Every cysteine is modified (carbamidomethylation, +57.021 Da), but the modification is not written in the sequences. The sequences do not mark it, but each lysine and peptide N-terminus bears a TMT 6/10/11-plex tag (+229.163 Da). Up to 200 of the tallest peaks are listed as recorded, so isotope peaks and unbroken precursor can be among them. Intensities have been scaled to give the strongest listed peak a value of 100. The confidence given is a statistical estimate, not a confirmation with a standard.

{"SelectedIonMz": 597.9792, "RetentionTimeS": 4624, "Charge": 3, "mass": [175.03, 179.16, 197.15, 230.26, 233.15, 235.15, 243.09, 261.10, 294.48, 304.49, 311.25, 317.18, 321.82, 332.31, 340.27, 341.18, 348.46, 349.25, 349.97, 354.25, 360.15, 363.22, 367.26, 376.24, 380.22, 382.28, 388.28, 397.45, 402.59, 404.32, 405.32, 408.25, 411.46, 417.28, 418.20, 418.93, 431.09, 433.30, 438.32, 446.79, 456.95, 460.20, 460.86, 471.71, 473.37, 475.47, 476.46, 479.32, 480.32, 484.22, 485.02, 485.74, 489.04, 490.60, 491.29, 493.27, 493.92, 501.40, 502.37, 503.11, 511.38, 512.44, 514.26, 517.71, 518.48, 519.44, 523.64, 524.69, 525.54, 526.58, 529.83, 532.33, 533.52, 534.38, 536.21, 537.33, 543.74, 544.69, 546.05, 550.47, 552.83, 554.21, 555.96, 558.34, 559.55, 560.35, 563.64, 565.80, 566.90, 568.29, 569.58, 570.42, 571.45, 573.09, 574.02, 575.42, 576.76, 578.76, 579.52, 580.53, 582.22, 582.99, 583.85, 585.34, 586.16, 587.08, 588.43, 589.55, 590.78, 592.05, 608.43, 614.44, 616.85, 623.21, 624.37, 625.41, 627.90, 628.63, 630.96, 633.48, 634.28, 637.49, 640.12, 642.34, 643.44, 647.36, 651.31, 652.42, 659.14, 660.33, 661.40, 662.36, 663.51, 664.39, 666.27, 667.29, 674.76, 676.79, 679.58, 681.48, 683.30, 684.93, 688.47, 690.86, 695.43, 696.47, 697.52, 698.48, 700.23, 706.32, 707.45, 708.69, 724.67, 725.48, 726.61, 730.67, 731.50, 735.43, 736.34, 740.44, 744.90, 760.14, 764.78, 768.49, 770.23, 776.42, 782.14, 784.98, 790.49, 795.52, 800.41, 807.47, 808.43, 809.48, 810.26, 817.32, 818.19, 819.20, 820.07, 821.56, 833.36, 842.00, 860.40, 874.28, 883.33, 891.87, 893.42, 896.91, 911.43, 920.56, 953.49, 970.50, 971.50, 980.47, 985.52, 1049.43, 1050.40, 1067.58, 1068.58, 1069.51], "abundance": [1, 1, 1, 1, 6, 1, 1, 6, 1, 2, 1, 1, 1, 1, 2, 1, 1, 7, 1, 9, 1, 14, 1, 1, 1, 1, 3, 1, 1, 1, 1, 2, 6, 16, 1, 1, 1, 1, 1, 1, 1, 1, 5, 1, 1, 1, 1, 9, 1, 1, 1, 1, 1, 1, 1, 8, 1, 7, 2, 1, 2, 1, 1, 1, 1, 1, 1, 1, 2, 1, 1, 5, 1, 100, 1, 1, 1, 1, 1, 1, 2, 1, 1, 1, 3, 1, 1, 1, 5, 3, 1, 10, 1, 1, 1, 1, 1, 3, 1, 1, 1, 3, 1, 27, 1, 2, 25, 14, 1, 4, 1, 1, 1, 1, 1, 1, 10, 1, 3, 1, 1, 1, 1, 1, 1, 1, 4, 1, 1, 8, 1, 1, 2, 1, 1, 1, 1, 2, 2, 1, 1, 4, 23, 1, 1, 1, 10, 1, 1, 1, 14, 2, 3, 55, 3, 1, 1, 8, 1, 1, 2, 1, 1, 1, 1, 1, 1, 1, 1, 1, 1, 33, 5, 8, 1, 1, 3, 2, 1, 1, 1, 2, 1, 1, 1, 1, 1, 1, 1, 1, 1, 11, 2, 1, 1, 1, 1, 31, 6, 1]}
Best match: SALSHPYFQDLER
Confidence: 0.99
Alternatives: none close
Mods: only the fixed ones
Calculated mass: 1790.9154 Da
Explained intensity: 65%
Backbone bonds with an ion: 11 of 12
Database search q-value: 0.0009
Precursor neutral mass: 1790.916 Da
Order not fixed by the main ion series: S1-A2
Peak labels:
mz,ion
354.25,b5-H2O++
363.22,b5++
388.28,b2
417.28,y3
418.20,y3 isotope
493.27,b7++
501.40,b3
502.37,b3 isotope
532.33,y4
533.52,y4 isotope
534.38,y8++
566.90,b8++
570.42,b4-H2O
571.45,b4-H2O isotope
588.43,b4
630.96,b9++
660.33,y5
661.40,y5 isotope
688.47,b10++
697.52,a5
707.45,b5-H2O
725.48,b5
726.61,b5 isotope
744.90,b11++
807.47,y6
808.43,y6 isotope
809.48,b12++
970.50,y7
971.50,y7 isotope
1067.58,y8
1068.58,y8 isotope

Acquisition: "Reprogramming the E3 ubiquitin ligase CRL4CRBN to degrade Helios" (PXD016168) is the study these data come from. Taxon: Homo sapiens. Sample details: run type: fraction series; strain: Jurkat; material: cells; health: T-cell acute lymphoblastic leukemia cell line; time: 4 hours; tmt channels: vehicle (DMSO) x3, ALV1 1 µM, ALV2 1 µM; fraction: 22. Proteolytic enzyme: trypsin. Spectra were acquired by CID fragmentation; the instrument was Orbitrap Fusion Lumos. Expect fragment mass errors of up to 0.5 m/z.